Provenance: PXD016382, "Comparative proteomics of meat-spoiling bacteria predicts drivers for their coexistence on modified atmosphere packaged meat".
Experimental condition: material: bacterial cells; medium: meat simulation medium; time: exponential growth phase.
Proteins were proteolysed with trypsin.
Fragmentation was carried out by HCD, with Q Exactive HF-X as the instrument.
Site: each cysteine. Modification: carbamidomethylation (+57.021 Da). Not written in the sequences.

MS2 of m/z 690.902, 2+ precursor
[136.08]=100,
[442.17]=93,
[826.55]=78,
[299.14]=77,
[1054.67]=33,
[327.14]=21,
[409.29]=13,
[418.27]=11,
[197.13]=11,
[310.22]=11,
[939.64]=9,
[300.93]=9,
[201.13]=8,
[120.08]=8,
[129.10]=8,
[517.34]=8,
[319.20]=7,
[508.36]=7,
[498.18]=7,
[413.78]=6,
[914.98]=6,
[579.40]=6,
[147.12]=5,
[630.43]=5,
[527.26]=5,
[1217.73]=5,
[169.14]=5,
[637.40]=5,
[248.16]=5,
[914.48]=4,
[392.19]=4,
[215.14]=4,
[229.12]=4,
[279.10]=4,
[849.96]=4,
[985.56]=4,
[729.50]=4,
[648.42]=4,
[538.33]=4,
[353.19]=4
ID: YYDLPVIVVATK
Chance of being right: 99%
Also possible: none found
Modified residues: none; Theoretical neutral mass: 1379.7701 Da; Bonds covered: 11 of 11; Source protein: Probable GTP-binding protein EngB (yihA, A0AAW9K4M4); Organism: Carnobacterium maltaromaticum; Observed mass: 1379.789 Da
Peak identities: y1-H2O = 129.10 | immonium Y = 136.08 | y1 = 147.12 | int PV-CO = 169.14 | int PV = 197.13 | int DL-CO = 201.13 | int DL = 229.12 | y2 = 248.16 | int YD = 279.10 | a2 = 299.14 | int LPV = 310.22 | y3 = 319.20 | b2 = 327.14 | int YDL = 392.19 | int PVIV = 409.29 | y8(2+) = 413.78 | y4 = 418.27 | b3 = 442.17 | int PVIVV = 508.36 | y5 = 517.34 | int PVIVVA = 579.40 | y6 = 630.43 | y7 = 729.50 | y8 = 826.55 | y9 = 939.64 | y10 = 1054.67 | y11 = 1217.73